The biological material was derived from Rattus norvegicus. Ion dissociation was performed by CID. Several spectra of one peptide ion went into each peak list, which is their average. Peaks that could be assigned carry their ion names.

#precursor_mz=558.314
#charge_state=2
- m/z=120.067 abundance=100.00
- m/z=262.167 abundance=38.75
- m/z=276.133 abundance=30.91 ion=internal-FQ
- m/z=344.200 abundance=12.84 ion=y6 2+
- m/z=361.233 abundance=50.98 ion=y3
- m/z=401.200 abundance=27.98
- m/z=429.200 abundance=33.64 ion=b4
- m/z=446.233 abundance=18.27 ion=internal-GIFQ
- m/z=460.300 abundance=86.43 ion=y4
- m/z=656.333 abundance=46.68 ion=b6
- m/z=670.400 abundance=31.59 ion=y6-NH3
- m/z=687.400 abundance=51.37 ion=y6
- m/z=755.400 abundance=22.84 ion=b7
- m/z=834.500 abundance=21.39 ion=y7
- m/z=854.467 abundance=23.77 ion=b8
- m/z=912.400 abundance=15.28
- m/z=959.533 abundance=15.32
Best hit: Q[-17.0265]GIFQVVVSR, high, 95%
Monoisotopic mass: 1114.6135 Da
Backbone bonds with an ion: 5 of 9
Taxon: Rattus norvegicus
Residues the ladder does not order: Q1-I3, Q5-V6, S9-R10